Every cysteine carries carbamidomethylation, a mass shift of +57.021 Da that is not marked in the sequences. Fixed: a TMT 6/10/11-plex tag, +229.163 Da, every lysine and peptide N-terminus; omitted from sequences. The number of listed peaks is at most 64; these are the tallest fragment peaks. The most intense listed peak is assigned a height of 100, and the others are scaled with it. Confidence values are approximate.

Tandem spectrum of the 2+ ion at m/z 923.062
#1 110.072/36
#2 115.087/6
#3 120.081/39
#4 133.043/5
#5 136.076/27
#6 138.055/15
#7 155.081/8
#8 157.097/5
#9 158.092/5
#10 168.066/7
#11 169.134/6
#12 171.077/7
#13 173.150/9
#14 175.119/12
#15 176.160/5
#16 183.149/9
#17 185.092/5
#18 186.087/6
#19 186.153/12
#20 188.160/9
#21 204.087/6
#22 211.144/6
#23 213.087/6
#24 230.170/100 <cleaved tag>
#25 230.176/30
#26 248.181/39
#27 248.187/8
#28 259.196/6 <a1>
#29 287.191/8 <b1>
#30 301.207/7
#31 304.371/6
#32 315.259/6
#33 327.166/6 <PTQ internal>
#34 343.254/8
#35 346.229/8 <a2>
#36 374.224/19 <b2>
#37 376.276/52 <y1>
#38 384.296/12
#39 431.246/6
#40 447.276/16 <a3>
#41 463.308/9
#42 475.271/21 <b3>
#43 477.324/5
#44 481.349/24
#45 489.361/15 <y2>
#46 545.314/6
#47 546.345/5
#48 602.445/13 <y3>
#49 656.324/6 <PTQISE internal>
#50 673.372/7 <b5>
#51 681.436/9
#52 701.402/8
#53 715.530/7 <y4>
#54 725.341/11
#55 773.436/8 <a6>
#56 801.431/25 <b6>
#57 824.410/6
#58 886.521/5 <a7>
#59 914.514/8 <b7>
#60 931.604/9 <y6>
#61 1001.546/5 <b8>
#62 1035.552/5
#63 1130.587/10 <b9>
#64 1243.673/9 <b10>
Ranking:
1. GSTPTQISEIIIK [0.99]
Modifications: only the fixed ones | Molecular formula: C77[13C]8H147N17[15N]2O25 | Calculated monoisotopic mass: 1844.1025 Da | Matched intensity: 44% | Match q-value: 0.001 | Protein: E3 ubiquitin-protein ligase MYCBP2 (MYCBP2, O75592) | Residues: 4165-4177 | Taxon: Homo sapiens | Order not fixed by the main ion series: P4-T5

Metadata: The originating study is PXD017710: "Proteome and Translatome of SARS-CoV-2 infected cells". The sample is from Homo sapiens. The sample: run type: fraction series; material: cells; fraction: 5. For digestion, trypsin was used. The fragmentation method was HCD, and the measurements were made on Q Exactive HF.